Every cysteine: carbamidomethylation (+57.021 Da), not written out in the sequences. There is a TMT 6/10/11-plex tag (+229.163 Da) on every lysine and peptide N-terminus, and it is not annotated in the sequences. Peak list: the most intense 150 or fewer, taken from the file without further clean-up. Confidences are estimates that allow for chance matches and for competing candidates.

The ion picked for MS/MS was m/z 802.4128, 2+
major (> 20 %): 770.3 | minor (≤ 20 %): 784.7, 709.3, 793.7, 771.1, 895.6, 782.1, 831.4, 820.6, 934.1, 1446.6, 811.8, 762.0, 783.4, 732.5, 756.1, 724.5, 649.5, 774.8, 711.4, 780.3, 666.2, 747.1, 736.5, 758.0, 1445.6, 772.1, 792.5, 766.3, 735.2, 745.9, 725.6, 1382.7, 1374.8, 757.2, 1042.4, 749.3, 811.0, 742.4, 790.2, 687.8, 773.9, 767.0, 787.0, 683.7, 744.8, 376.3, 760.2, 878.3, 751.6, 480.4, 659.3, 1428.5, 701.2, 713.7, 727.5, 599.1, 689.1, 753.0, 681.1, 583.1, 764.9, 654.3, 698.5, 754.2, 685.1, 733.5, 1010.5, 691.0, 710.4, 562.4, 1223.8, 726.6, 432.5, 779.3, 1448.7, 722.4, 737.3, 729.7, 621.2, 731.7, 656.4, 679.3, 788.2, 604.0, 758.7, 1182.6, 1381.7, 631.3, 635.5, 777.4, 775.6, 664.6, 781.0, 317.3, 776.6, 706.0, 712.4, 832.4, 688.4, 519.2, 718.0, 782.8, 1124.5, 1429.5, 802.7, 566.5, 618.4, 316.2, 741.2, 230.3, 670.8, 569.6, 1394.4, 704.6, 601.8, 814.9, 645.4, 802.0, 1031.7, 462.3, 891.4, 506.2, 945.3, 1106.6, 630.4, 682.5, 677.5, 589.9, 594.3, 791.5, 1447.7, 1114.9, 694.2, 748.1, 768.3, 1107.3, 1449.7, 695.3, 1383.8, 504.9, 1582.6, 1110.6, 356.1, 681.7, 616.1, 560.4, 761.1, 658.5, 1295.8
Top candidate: no reliable match

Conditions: Source species: Saccharomyces cerevisiae. Reduction (TCEP), alkylation (iodoacetamide), chloroform-methanol cleanup, trypsin digestion, Sep-Pak desalting, TMT 2-plex labelling, basic-pH C18 fractionation into super-fractions, nano-LC C18 on Orbitrap Fusion/Lumos with CID MS2 ion trap and SPS-HCD MS3 (multinotch). Sample conditions: run type: fraction series; method: TMT 2-plex, multinotch SPS-MS3, Orbitrap Fusion; fraction: super-fraction 9. Low-resolution MS/MS; allow 0.5 m/z on fragment masses.